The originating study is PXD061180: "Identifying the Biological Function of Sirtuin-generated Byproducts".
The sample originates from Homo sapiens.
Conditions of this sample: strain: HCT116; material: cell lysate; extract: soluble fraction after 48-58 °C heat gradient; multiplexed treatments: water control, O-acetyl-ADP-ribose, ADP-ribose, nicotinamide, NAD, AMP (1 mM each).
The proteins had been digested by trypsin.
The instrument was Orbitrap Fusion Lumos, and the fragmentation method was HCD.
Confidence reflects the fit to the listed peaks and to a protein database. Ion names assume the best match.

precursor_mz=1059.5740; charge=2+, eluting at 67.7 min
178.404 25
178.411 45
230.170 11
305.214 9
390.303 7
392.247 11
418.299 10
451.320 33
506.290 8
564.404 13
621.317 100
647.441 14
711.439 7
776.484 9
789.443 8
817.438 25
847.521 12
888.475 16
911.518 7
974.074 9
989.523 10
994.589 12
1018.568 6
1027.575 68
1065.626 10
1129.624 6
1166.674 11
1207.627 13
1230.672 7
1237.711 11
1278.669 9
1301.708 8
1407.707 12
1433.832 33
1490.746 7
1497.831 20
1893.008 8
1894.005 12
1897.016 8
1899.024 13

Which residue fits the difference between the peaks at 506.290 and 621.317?
The two peaks differ by 115.027; this matches aspartate (D), residue mass 115.027.

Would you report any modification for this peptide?
Yes. To report: a TMTpro tag on the N-terminus, oxidation on M12 and a TMTpro tag on K14.

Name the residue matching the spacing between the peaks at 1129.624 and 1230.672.
The gap is 101.048, which matches threonine (T), residue mass 101.048.

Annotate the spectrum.
- 305.21: tag ion
- 392.25: b1
- 451.32: y1
- 506.29: b2
- 564.40: y2
- 621.32: b3
- 647.44: y3-CH4SO
- 711.44: y3
- 776.48: y4-CH4SO
- 789.44: a5
- 817.44: b5
- 847.52: y5-CH4SO
- 888.48: b6
- 911.52: y5
- 989.52: b7
- 994.59: y6-CH4SO
- 1027.58: precursor-CH4SO++
- 1065.63: y7-CH4SO
- 1129.62: y7
- 1166.67: y8-CH4SO
- 1207.63: b9
- 1230.67: y8
- 1237.71: y9-CH4SO
- 1278.67: b10
- 1301.71: y9
- 1407.71: b11
- 1433.83: y11-CH4SO
- 1490.75: b12-CH4SO
- 1497.83: y11

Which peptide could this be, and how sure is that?
  (tmtpro)-SNDPVATAFAEM(ox)LK(tmtpro), probability 99%

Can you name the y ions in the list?
y1, y2, y3, y5, y7, y8, y9 and y11.